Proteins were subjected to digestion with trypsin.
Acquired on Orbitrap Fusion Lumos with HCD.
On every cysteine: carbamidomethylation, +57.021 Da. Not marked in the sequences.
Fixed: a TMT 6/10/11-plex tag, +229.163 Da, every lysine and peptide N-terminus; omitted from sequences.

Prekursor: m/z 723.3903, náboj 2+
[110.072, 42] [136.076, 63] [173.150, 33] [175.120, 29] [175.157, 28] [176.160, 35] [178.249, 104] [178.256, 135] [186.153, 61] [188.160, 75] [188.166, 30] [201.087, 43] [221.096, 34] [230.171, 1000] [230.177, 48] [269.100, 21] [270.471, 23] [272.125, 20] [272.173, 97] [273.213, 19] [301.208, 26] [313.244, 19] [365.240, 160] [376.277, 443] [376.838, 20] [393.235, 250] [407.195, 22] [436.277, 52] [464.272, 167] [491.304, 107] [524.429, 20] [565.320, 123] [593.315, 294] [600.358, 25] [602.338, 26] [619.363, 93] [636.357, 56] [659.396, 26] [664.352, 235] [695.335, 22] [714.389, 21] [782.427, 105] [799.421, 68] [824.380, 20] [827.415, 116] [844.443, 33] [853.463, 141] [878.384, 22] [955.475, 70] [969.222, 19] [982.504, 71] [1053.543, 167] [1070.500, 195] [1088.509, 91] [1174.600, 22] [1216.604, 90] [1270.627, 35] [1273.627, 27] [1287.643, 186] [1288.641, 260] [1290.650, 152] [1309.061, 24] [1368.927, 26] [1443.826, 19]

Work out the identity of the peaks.
230.171 = cleaved tag, 376.277 = y1, 593.315 = b3, 393.235 = b1, 664.352 = b4, 1070.500 = b7, 464.272 = b2, 1053.543 = y7, 365.240 = a1, 853.463 = y5, 565.320 = a3, 827.415 = b5, 491.304 = y2, 782.427 = y4, 619.363 = y3, 982.504 = y6, 955.475 = b6, 799.421 = a5, 136.076 = Y immonium, 636.357 = a4, 436.277 = a2, 201.087 = int(AE), 602.338 = y3-NH3, 714.389 = p-H2O++, 272.125 = int(AEA)

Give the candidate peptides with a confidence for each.
YAEAYQDK
P(correct): 99%

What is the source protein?
Glycosyl transferase family 2 (Dhaf_4473, B8FWH7), residues 51 to 58.

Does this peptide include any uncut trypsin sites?
Count: 0.

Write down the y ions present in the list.
y1, y2, y3, y4, y5, y6 and y7.